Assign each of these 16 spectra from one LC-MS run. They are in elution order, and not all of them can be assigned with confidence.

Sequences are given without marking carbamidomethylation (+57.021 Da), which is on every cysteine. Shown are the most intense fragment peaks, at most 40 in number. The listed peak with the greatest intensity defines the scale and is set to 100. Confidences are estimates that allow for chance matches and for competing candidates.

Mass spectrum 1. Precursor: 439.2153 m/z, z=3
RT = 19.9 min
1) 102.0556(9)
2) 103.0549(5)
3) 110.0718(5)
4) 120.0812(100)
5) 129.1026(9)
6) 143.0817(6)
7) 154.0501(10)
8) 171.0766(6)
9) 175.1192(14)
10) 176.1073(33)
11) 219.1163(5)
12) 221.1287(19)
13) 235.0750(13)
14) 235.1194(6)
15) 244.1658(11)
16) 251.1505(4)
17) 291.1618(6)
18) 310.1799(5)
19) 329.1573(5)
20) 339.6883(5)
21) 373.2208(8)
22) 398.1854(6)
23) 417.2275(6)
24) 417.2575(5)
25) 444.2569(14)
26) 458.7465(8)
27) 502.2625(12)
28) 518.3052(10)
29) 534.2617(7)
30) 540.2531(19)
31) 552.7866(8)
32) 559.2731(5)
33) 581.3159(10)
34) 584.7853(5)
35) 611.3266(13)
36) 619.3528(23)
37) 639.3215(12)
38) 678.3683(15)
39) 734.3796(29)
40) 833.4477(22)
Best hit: FTSM(ox)VDTTNKR
Match probability: 99%
Other possibilities: none
Modifications: oxidation on M4
Cleavages seen: 8 of 10
Fragment matches: 120.0812 = F immonium; 175.1192 = y1; 221.1287 = a2; 235.0750 = SM(ox) internal; 310.1799 = y5^2+; 417.2275 = y7^2+; 417.2575 = y3; 502.2625 = y9-CH4SO^2+; 518.3052 = y4; 534.2617 = y9^2+; 552.7866 = y10-CH4SO^2+; 584.7853 = y10^2+; 619.3528 = y5; 734.3796 = y6; 833.4477 = y7
Likely also present: GRDPNVPHAPTR (3+, m/z 439.57): 329.1573 = b3; 373.2208 = y3; 444.2569 = y4; 540.2531 = b5; 581.3159 = y5; 639.3215 = b6; 678.3683 = y6

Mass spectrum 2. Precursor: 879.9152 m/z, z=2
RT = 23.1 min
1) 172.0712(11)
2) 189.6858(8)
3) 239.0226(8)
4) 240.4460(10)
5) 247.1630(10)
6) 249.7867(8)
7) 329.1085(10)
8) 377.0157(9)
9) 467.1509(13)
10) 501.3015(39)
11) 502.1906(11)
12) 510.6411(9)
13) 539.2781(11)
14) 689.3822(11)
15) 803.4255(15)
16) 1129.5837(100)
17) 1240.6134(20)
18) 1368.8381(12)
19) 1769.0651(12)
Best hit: GNDSQQPTQNSTPSGLK
Match probability: 90%
Other possibilities: none
Modifications: none
Cleavages seen: 6 of 16
Organism: Sparus aurata
Fragment matches: 172.0712 = b2; 501.3015 = y5; 502.1906 = b5; 689.3822 = y7; 803.4255 = y8; 1129.5837 = y11; 1240.6134 = y12-NH3

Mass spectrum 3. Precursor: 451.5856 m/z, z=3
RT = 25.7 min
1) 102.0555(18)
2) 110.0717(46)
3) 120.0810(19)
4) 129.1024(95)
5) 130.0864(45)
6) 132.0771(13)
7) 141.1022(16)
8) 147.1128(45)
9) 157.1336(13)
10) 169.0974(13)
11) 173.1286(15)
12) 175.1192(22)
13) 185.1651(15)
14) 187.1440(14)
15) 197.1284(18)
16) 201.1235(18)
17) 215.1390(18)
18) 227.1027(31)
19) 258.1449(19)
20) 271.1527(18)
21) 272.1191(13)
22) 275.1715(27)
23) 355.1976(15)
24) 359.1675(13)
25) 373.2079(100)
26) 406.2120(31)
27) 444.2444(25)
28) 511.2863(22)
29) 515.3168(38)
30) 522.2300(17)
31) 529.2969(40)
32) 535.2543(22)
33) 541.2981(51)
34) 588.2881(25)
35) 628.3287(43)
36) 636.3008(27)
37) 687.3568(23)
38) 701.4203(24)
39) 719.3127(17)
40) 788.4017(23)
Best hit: GKLETPVSPAPEK
Match probability: 99%
Other possibilities: none
Modifications: none
Cleavages seen: 6 of 12
Organism: Sparus aurata
Fragment matches: 102.0555 = E immonium; 129.1024 = y1-H2O; 130.0864 = y1-NH3; 141.1022 = b3-H2O^2+; 147.1128 = y1; 169.0974 = b2-NH3; 197.1284 = PV internal; 227.1027 = PE internal; 258.1449 = y2-H2O; 271.1527 = y5^2+; 355.1976 = y3-H2O; 373.2079 = y3; 444.2444 = y4; 511.2863 = b5-H2O; 529.2969 = b5; 541.2981 = y5; 628.3287 = y6
Likely also present: NQAHGPLTEMGAK (3+, m/z 451.89): 275.1715 = y3; 406.2120 = y4; 535.2543 = y5; 636.3008 = y6

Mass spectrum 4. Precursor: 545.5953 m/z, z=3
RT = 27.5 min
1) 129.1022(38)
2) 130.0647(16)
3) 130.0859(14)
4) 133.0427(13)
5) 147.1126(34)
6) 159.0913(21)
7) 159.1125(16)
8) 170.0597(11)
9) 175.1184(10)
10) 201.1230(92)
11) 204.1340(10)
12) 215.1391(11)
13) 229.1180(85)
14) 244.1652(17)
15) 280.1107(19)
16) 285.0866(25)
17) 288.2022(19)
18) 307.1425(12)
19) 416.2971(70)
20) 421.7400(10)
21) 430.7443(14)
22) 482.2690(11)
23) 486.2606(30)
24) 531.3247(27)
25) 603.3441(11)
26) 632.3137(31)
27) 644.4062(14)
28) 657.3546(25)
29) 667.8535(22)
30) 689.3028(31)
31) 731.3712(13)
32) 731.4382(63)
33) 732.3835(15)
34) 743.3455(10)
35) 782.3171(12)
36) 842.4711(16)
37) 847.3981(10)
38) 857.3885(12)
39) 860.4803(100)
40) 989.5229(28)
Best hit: CSGRVEVSQGGQWGK
Match probability: 90%
Other possibilities: none
Modifications: only the fixed ones
Cleavages seen: 5 of 14
Organism: Sparus aurata
Fragment matches: 129.1022 = y1-H2O; 130.0859 = y1-NH3; 133.0427 = a1; 147.1126 = y1; 159.0913 = W immonium; 204.1340 = y2; 632.3137 = y6; 689.3028 = b6; 743.3455 = y7-NH3; 847.3981 = y8; 857.3885 = b8-H2O

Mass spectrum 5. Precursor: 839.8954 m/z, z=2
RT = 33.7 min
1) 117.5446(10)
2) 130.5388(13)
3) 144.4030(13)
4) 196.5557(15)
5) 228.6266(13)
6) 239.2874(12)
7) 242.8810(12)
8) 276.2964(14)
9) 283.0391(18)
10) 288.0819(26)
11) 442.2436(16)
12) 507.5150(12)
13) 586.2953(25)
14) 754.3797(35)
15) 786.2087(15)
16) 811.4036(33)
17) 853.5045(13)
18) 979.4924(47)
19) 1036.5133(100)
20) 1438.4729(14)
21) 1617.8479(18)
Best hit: DGDVGAQGPAGPAGPAGER
Match probability: 90%
Other possibilities: none
Modifications: none
Cleavages seen: 6 of 18
Organism: Sparus aurata
Fragment matches: 288.0819 = b3; 586.2953 = y6; 754.3797 = y8; 811.4036 = y9; 979.4924 = y11; 1036.5133 = y12

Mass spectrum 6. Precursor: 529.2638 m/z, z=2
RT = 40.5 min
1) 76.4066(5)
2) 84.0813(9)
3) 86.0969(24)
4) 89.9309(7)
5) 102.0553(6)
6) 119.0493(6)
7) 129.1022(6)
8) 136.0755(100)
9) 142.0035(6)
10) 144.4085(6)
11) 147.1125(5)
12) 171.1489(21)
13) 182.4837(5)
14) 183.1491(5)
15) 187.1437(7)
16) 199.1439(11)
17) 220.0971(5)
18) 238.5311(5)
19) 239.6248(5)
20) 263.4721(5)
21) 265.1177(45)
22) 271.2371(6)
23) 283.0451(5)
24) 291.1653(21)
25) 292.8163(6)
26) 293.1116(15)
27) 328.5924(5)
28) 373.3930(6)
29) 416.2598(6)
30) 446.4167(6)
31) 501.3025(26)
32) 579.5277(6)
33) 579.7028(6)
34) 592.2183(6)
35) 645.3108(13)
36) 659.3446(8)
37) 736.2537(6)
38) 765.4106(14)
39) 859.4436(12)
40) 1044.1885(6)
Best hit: YEYTPISGK
Match probability: 98%
Other possibilities: none
Modifications: none
Cleavages seen: 4 of 8
Organism: Sparus aurata
Fragment matches: 84.0813 = K-NH3 immonium; 86.0969 = L/I immonium; 102.0553 = E immonium; 129.1022 = y1-H2O; 136.0755 = Y immonium; 147.1125 = y1; 265.1177 = a2; 291.1653 = y3; 293.1116 = b2; 501.3025 = y5; 765.4106 = y7

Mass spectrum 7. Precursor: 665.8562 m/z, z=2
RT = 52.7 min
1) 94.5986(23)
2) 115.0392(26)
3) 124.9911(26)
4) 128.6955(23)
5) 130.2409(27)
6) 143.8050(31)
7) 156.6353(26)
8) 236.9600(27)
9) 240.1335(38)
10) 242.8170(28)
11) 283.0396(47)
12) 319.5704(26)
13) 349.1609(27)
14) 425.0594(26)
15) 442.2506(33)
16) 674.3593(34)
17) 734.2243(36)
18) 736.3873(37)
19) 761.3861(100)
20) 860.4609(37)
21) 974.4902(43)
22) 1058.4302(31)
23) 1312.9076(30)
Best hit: GSIVNVSSINGQR
Match probability: 90%
Other possibilities: none
Modifications: none
Cleavages seen: 4 of 12
Organism: Sparus aurata
Fragment matches: 240.1335 = b3-H2O; 674.3593 = y6; 761.3861 = y7; 860.4609 = y8; 974.4902 = y9

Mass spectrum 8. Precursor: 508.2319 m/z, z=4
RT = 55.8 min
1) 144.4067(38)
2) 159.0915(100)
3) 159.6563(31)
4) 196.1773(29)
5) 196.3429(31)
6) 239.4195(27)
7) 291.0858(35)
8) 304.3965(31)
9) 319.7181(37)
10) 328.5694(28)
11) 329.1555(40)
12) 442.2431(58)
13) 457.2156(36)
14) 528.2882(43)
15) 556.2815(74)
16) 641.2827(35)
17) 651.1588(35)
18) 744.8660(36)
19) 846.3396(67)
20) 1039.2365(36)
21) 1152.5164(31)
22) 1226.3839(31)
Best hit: GRDQVWLDDVECSGHEK
Match probability: 90%
Other possibilities: none
Modifications: only the fixed ones
Cleavages seen: 4 of 16
Fragment matches: 159.0915 = W immonium; 329.1555 = b3; 457.2156 = b4; 528.2882 = a5; 556.2815 = b5; 846.3396 = y7

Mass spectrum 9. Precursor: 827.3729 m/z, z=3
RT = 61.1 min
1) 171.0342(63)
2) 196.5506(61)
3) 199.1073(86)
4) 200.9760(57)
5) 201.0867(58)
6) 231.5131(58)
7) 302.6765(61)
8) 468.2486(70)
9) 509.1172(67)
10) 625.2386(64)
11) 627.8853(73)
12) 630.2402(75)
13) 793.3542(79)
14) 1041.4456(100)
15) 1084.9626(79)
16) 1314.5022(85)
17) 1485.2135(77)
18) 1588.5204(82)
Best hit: TPLSYSCETRSEYIGDGSACVK
Match probability: 60%
Other possibilities: none
Fragment matches: 199.1073 = b2; 793.3542 = y8; 1041.4456 = y18^2+; 1084.9626 = y19^2+

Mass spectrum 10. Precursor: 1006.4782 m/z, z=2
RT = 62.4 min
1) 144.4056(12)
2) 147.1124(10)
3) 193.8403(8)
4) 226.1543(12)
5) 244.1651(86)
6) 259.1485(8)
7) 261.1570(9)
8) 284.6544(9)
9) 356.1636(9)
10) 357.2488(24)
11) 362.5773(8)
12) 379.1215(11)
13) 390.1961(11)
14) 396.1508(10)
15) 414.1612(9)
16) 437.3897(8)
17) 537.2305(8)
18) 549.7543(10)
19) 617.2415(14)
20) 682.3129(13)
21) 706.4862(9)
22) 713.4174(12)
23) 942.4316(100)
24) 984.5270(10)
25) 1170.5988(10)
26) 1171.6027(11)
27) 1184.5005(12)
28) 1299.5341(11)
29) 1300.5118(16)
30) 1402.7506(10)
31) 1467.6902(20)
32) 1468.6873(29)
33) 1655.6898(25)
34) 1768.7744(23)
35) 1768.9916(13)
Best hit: SEGGTIHCGEGVDQLDLPK
Match probability: 99%
Other possibilities: none
Modifications: only the fixed ones
Cleavages seen: 9 of 18
Organism: Sparus aurata
Fragment matches: 147.1124 = y1; 226.1543 = y2-H2O; 244.1651 = y2; 357.2488 = y3; 414.1612 = b5-H2O; 682.3129 = b7; 713.4174 = y6; 984.5270 = y9; 1170.5988 = y11; 1171.6027 = y11 M+1; 1184.5005 = b12; 1299.5341 = b13; 1467.6902 = y13; 1468.6873 = y13 M+1; 1655.6898 = b16; 1768.7744 = b17

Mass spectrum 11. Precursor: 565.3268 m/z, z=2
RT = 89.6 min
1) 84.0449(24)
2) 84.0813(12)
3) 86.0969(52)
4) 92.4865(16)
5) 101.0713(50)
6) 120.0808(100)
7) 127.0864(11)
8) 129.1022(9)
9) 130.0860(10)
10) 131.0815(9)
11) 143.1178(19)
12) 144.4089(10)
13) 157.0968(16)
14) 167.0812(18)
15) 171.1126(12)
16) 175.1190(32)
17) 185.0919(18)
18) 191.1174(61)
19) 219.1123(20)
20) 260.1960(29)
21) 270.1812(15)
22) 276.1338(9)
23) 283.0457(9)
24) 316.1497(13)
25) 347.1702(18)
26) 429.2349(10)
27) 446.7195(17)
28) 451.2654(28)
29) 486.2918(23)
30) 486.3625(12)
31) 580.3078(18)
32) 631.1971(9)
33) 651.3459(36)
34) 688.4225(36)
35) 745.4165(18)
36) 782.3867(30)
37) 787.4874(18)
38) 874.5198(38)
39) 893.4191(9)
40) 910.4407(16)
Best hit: TGPSVSDLILK
Match probability: 99%
Other possibilities: none
Modifications: none
Cleavages seen: 6 of 10
Organism: Sparus aurata
Fragment matches: 84.0813 = K-NH3 immonium; 86.0969 = L/I immonium; 129.1022 = y1-H2O; 130.0860 = y1-NH3; 131.0815 = a2; 260.1960 = y2; 316.1497 = SDL internal; 429.2349 = SDLI internal; 486.2918 = y9^2+; 486.3625 = y4; 688.4225 = y6; 787.4874 = y7; 874.5198 = y8

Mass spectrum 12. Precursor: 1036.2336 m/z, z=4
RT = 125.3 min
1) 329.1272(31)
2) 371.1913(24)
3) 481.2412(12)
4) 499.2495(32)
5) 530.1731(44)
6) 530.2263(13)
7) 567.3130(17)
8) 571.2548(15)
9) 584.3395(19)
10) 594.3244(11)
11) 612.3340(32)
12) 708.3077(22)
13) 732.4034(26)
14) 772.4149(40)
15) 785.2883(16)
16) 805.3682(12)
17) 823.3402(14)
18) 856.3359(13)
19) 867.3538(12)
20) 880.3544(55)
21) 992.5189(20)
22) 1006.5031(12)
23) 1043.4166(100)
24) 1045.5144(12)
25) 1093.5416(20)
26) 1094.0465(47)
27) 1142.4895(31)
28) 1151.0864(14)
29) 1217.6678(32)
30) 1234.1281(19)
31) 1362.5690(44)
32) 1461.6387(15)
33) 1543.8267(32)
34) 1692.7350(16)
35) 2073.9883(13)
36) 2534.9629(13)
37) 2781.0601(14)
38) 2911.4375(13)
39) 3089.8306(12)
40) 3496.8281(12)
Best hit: SSPVSMDYSNFGTAACPAIIPDDSDPASAPKPYPQFVGGK
Match probability: 60%
Other possibilities: none
Fragment matches: 329.1272 = ACP internal; 371.1913 = b4; 530.1731 = PDDSD internal; 530.2263 = PVSMD internal; 571.2548 = b6-H2O; 732.4034 = y7; 772.4149 = y15^2+; 867.3538 = b8; 992.5189 = y9; 1093.5416 = y21^2+; 1094.0465 = y21^2+ M+1; 1217.6678 = y11; 1234.1281 = y24^2+; 1543.8267 = y15
Likely also present: ALADAGIPYSSIEQACVGYVYGDSTCGQR (3+, m/z 1036.81): 499.2495 = b6; 612.3340 = b7; 708.3077 = y6; 823.3402 = y7; 880.3544 = y8; 1043.4166 = y9; 1142.4895 = y10; 1362.5690 = y12; 1461.6387 = y13

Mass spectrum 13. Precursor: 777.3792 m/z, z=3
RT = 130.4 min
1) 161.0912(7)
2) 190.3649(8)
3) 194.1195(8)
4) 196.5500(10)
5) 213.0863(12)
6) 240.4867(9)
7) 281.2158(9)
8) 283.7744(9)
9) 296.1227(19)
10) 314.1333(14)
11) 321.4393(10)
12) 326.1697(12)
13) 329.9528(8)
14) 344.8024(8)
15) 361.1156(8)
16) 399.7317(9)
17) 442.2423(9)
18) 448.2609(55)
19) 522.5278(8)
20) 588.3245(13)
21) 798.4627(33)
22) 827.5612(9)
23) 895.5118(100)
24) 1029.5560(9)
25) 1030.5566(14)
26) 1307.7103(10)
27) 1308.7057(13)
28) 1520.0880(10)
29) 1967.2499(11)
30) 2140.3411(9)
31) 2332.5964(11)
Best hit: AVDNSYNMQPDTVPPIWNLR
Match probability: 60%
Other possibilities: none
Fragment matches: 213.0863 = PD internal; 296.1227 = PDT-H2O internal; 314.1333 = PDT internal; 399.7317 = y6^2+; 448.2609 = y7^2+; 588.3245 = y4; 798.4627 = y6; 895.5118 = y7; 1307.7103 = y11; 1308.7057 = y11 M+1

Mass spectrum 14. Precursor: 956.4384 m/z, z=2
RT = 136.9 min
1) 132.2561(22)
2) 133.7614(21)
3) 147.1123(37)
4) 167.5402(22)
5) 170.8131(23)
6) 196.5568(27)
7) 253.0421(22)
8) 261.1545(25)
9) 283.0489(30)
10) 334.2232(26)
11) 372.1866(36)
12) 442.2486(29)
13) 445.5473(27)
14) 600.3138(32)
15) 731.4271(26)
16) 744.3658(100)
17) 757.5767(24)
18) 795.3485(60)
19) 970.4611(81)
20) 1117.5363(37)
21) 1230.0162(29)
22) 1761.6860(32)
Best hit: FPGCGYLFPEPWAENK
Match probability: 90%
Other possibilities: none
Modifications: only the fixed ones
Cleavages seen: 5 of 15
Fragment matches: 147.1123 = y1; 261.1545 = y2; 372.1866 = y3-H2O; 744.3658 = y6; 795.3485 = b7; 970.4611 = y8; 1117.5363 = y9

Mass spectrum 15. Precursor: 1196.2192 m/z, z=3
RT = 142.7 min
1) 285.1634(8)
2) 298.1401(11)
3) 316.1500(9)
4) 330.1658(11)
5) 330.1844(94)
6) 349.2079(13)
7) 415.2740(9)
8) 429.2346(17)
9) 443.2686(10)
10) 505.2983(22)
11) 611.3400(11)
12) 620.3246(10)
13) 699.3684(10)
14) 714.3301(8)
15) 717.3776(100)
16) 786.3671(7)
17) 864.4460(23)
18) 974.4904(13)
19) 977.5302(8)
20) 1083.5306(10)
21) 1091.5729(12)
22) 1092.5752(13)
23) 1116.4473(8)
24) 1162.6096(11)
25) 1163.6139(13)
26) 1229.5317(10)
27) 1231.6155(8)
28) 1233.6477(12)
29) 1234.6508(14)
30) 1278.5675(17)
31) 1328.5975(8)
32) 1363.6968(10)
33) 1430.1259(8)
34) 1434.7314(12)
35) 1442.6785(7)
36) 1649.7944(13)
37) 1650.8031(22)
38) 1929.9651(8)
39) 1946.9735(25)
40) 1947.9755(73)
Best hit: VSELVTVTSDPYEACQSAHALVICTEWDMFK
Match probability: 90%
Other possibilities: none
Modifications: only the fixed ones
Cleavages seen: 8 of 30
Organism: Sparus aurata
Fragment matches: 298.1401 = b3-H2O; 316.1500 = b3; 429.2346 = b4; 611.3400 = b6-H2O; 1116.4473 = y8; 1229.5317 = y9; 1278.5675 = y21^2+; 1328.5975 = y10; 1430.1259 = y24^2+; 1649.7944 = y13; 1650.8031 = y13 M+1

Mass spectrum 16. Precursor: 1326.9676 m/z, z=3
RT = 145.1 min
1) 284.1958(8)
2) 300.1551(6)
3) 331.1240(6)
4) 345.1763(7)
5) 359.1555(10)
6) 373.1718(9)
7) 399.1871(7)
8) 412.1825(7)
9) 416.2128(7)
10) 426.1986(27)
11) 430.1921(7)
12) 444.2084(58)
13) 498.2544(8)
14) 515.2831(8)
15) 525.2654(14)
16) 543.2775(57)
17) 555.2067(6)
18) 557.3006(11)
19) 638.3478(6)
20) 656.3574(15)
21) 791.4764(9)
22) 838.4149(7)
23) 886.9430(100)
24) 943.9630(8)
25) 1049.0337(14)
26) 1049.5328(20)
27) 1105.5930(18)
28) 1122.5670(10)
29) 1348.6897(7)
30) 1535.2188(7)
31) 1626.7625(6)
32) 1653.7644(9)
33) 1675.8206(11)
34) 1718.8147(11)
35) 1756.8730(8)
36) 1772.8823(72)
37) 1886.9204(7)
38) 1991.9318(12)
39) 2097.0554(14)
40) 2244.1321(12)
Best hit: SGDLAVIQQGEEYVMDFPLNPPTEQDANEFRDIIK
Match probability: 90%
Other possibilities: none
Modifications: none
Cleavages seen: 12 of 34
Organism: Sparus aurata
Fragment matches: 284.1958 = LAV internal; 300.1551 = DLA internal; 345.1763 = a4; 359.1555 = TEQ internal; 373.1718 = b4; 416.2128 = a5; 426.1986 = b5-H2O; 444.2084 = b5; 515.2831 = a6; 525.2654 = b6-H2O; 543.2775 = b6; 638.3478 = b7-H2O; 656.3574 = b7; 791.4764 = y6; 838.4149 = y14^2+; 886.9430 = y15^2+; 943.9630 = y16^2+; 1049.0337 = y18^2+; 1049.5328 = y18^2+ M+1; 1105.5930 = y9; 1122.5670 = y19^2+; 1348.6897 = y11; 1653.7644 = y28-NH3^2+; 1675.8206 = y14; 1718.8147 = y29^2+; 1772.8823 = y15; 1886.9204 = y16; 2097.0554 = y18; 2244.1321 = y19

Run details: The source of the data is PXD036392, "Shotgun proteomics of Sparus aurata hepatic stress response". Species: Sparus aurata. Label-free shotgun proteomics of gilthead seabream liver to characterise the hepatic stress response. Three separate trials (overcrowding, repeated net handling with air exposure, and hypoxia) each compared a control group with a challenged group in triplicate tanks, with two fish sampled per tank. The sample: material: liver; trial: net handling; time: 45 days. The digestion used trypsin. The spectra were recorded on Q Exactive.